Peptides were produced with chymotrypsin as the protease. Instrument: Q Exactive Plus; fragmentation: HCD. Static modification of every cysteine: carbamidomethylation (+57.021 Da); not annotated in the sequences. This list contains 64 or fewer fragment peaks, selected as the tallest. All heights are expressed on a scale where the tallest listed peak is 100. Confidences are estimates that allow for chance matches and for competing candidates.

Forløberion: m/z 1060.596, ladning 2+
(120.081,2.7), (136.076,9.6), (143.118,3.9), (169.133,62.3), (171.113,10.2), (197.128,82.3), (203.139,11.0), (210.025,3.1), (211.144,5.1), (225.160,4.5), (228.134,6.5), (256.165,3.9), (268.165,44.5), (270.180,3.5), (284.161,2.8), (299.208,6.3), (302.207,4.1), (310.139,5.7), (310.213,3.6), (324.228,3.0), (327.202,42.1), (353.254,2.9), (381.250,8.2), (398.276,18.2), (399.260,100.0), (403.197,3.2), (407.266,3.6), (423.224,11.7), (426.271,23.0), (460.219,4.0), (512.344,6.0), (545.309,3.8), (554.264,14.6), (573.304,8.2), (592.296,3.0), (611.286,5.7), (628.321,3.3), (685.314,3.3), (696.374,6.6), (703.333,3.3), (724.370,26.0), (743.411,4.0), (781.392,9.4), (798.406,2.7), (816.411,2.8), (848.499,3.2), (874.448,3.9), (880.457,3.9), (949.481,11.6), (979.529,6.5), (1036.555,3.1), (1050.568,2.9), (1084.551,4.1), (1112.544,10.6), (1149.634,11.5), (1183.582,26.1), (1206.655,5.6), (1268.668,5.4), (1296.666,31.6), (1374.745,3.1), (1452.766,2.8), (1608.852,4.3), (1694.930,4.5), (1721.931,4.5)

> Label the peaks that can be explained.
- 203.139: y2
- 302.207: y3
- 399.260: y4
- 512.344: y5
- 1694.930: y17
- 171.113: b2
- 270.180: b3
- 327.202: b4
- 426.271: b5
- 979.529: b10
- 1036.555: b11
- 1149.634: b12
- 1206.655: b13
- 1374.745: b15
- 1608.852: b17
- 1721.931: b18
- 381.250: y4-H2O
- 143.118: a2
- 299.208: a4
- 398.276: a5
- 228.134: internal GIG
- 256.165: internal VVG
- 268.165: internal IGP
- 310.139: internal PPD
- 310.213: internal IPV
- 403.197: internal PAYA
- 423.224: internal PPDI
- 554.264: internal PPDIM
- 611.286: internal PPDIMG
- 136.076: imm(Y)

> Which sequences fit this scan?
AVVGVPPDIMGIGPAYAIPVAL
Assignment confidence: 0.99

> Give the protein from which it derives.
3-ketoacyl-CoA thiolase, peroxisomal (ACAA1, P09110), residues 308 to 329.

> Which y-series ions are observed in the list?
y2, y3, y4, y5 and y17.

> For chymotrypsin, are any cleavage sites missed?
The peptide has 1, after Y16.

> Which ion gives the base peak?
Peak at m/z 399.260, assigned y4: the last 4 residues (PVAL), charge 1+.